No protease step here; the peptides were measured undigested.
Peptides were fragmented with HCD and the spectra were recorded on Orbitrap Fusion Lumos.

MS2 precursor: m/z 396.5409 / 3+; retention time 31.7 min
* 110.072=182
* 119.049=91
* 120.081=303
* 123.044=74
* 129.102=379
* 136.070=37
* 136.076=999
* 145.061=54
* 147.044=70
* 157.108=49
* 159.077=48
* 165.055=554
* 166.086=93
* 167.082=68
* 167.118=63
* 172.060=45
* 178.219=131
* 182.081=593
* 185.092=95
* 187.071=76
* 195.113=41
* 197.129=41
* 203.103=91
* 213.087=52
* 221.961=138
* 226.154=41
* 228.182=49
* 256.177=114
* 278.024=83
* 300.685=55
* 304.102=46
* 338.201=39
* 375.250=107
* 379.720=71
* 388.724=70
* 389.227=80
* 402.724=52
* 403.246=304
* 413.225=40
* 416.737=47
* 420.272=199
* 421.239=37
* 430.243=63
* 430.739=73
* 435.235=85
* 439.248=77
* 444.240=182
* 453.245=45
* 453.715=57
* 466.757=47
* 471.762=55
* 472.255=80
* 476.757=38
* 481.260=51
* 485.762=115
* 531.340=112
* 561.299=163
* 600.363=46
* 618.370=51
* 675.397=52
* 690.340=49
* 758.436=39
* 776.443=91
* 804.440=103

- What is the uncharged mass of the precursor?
  The expression (m/z − 1.00728) × 3 evaluates to 1186.601 Da.

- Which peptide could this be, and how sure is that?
  RVFKSGETTY
Estimated confidence: 0.99

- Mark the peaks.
  - 120.081: b(2)-17(2+)
- 136.076: immonium Y
- 145.061: int(SG)
- 159.077: int(GE-28)
- 182.081: y(1)
- 185.092: int(TT-18)
- 187.071: int(GE)
- 203.103: int(TT)
- 228.182: a(2)
- 256.177: b(2)
- 300.685: b(5)-18(2+)
- 338.201: b(6)(2+)
- 375.250: a(3)
- 402.724: b(7)(2+)
- 403.246: b(3)
- 444.240: b(8)-18(2+)
- 453.245: b(8)(2+)
- 531.340: b(4)
- 600.363: b(5)-18
- 618.370: b(5)
- 675.397: b(6)
- 776.443: a(7)
- 804.440: b(7)

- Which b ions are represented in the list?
  b2, b3, b4, b5, b6, b7 and b8.

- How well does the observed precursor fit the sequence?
  The error is +2.2 ppm, given a calculated m/z of 396.5400.